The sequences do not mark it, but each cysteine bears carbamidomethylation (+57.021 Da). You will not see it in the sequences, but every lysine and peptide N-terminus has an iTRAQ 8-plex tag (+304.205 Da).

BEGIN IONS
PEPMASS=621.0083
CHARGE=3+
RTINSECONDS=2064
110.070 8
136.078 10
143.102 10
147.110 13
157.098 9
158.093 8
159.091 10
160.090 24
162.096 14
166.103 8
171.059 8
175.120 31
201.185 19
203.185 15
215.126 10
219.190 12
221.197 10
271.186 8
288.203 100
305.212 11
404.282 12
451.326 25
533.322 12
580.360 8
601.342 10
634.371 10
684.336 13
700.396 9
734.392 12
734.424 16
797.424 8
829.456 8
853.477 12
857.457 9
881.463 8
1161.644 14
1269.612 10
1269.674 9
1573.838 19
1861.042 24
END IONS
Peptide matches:
  VETLREEVPTDLR, probability 0.90
Monoisotopic mass: 1860.0259 Da | Precursor error: -12.3 ppm | Intensity explained: 46% | Organism: Mus musculus
Matched peaks:
158.093,y1-NH3+
175.120,y1+
288.203,y2+
305.212,tag ion
404.282,b1+
533.322,b2+
601.342,y5+
634.371,b3+
700.396,y6+
829.456,y7+
1161.644,b7+
1573.838,b11+
1861.042,prec+

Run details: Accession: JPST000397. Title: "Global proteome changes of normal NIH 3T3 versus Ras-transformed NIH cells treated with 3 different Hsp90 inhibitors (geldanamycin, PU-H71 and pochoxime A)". Sample species: Mus musculus. Conditions of this sample: material: cultured fibroblast cells; time: 24 h treatment; medium: DMEM with 10% fetal bovine serum; mixed in run: normal NIH-3T3 and Ras-transformed NIH-3T3 cells treated with vehicle (DMSO), geldanamycin, PU-H71 or pochoxime A. The proteins were cleaved with trypsin. Acquisition was done on TripleTOF 5600.